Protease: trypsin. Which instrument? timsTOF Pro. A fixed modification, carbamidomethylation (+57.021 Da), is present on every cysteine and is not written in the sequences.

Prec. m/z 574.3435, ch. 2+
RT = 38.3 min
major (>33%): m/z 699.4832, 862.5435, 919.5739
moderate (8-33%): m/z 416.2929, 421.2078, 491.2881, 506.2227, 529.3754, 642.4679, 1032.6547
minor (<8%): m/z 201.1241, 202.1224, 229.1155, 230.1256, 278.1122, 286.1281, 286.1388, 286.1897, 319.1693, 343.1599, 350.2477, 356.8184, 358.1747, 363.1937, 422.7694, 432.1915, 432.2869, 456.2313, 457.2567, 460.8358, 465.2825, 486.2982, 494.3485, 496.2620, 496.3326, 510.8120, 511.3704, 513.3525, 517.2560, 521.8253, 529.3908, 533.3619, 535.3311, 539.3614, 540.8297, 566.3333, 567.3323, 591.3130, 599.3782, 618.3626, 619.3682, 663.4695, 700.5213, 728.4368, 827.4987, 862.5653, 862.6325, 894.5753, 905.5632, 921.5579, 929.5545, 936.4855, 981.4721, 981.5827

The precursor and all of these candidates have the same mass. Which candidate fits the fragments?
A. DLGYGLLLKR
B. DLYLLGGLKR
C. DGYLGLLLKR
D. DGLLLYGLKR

Option A: DLGYGLLLKR.

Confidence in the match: 99%
Ion assignments:
919.5739  y(8)
699.4832  y(6)
862.5435  y(7)
529.3754  y(4)
1032.6547  y(9)
642.4679  y(5)
416.2929  y(3)
506.2227  b(5)
286.1388  b(3)
201.1241  a(2)
278.1122  internal GYG
350.2477  y(6)²⁺
286.1897  y(2)-NH3
511.3704  y(4)-H2O
229.1155  b(2)